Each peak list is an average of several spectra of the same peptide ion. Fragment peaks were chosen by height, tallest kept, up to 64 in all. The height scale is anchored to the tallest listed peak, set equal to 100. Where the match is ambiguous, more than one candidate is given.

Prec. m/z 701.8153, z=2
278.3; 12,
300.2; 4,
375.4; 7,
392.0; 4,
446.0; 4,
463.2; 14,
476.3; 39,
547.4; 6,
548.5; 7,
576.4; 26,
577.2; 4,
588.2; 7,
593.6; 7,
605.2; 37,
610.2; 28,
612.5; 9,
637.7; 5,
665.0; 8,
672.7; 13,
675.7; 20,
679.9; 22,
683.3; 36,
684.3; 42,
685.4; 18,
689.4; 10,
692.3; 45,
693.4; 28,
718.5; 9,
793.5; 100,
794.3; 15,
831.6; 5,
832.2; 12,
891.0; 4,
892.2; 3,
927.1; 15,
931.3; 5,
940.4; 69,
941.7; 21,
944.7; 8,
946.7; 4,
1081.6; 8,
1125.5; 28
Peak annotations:
| m/z | ion |
|---|---|
| 476.3 | y4 |
| 605.2 | y5 +E |
| 793.5 | y7 +ST |
| 940.4 | y8 +F |
| 1125.5 | y10 +NA |
| 278.3 | b2 +YN |
| 392.0 | b3 +N |
| 463.2 | b4 +A |
| 610.2 | b5 +F |
| 588.2 | y5-NH3 |
| 689.4 | y6-NH3 |
| 446.0 | b4-NH3 |
| 1081.6 | b10-H2O |
Interpretation: YNNAFSTETAER (98%)
PTMs: none
Calculated monoisotopic mass: 1401.6161 Da
Intensity explained: 47%
Cleavages seen: 6 of 11
Source protein: Dynamin-related protein dnm1 (dnm1, Q09748)
Stretches of unproven order: Y1-N2, S6-T7, T9-R12

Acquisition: Species sampled: Schizosaccharomyces pombe. Fragmentation type: CID. Fragment tolerance: 0.5 m/z.